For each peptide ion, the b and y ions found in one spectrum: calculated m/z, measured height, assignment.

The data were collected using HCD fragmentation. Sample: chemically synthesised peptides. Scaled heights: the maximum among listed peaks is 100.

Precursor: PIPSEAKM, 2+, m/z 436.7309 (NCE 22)
150.058 : 2 <y(1)>, 211.144 : 36 <b(2)>
278.153 : 1 <y(2)>, 331.663 : 14 <y(6)++>
349.190 : 2 <y(3)>, 595.309 : 2 <b(6)>
662.318 : 100 <y(6)>, 775.402 : 1 <y(7)>

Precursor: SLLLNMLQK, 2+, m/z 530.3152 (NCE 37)
147.113 : 13 <y(1)>, 201.123 : 100 <b(2)>
275.171 : 29 <y(2)>, 314.207 : 19 <b(3)>
388.255 : 29 <y(3)>, 519.296 : 19 <y(4)>
633.339 : 48 <y(5)>, 746.423 : 51 <y(6)>
859.507 : 36 <y(7)>

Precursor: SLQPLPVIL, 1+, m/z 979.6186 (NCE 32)
201.123 : 23 <b(2)>, 245.186 : 35 <y(2)>
329.182 : 44 <b(3)>, 426.235 : 34 <b(4)>
441.307 : 100 <y(4)>, 539.319 : 18 <b(5)>
554.391 : 3 <y(5)>, 636.372 : 3 <b(6)>
651.444 : 37 <y(6)>, 735.440 : 10 <b(7)>
848.524 : 6 <b(8)>

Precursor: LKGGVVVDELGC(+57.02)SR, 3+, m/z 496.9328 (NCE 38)
175.119 : 8 <y(1)>, 242.186 : 5 <b(2)>
262.151 : 10 <y(2)>, 296.647 : 2 <y(5)++>
299.208 : 1 <b(3)>, 356.229 : 1 <b(4)>
422.182 : 10 <y(3)>, 455.298 : 9 <b(5)>
479.203 : 100 <y(4)>, 554.366 : 21 <b(6)>
592.287 : 34 <y(5)>, 653.434 : 4 <b(7)>
721.330 : 16 <y(6)>, 768.461 : 7 <b(8)>
836.357 : 23 <y(7)>, 897.504 : 5 <b(9)>
935.425 : 2 <y(8)>

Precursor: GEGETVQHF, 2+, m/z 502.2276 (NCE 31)
166.086 : 6 <y(1)>, 187.071 : 100 <b(2)>
244.093 : 28 <b(3)>, 303.145 : 93 <y(2)>
316.164 : 2 <y(5)++>, 373.135 : 3 <b(4)>
431.204 : 28 <y(3)>, 530.272 : 26 <y(4)>
631.320 : 59 <y(5)>, 760.362 : 7 <y(6)>
817.384 : 76 <y(7)>